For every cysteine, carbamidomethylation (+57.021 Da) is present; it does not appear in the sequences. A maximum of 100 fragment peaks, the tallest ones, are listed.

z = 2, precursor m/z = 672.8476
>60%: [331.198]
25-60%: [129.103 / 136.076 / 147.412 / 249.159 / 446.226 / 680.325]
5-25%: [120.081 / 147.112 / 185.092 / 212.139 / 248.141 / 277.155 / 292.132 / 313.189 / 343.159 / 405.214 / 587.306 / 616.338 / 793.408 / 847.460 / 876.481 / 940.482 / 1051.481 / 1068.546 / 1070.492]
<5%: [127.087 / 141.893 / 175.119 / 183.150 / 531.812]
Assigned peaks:
| m/z | ion |
|---|---|
| 147.112 | y1 +K |
| 680.325 | y6 |
| 793.408 | y7 +I |
| 940.482 | y8 +F |
| 1068.546 | y9 +Q |
| 277.155 | b2 +LY |
| 405.214 | b3 +Q |
| 129.103 | y1-18 |
| 876.481 | y8-64 |
| 249.159 | a2 |
| 120.081 | Imm-F |
| 136.076 | Imm-Y |
Match: LYQFIGDTLM(+15.99)K
Confidence: near certain
Monoisotopic mass: 1343.6795 Da; Share of listed intensity explained: 44%; Backbone bonds with an ion: 5 of 10; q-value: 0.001; From protein: Vacuolar protein sorting-associated protein 18 homolog (LOC113494747, A0A7E5VL19); Residues: 234-244; Stretches of unproven order: L1-Y2, G6-M10

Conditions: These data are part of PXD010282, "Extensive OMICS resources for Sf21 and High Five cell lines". Organisms in this study: Spodoptera frugiperda and Trichoplusia ni. The peptides come from proteins digested with trypsin. Multiply charged fragments may be listed at their singly charged m/z, since the data were charge-deconvoluted.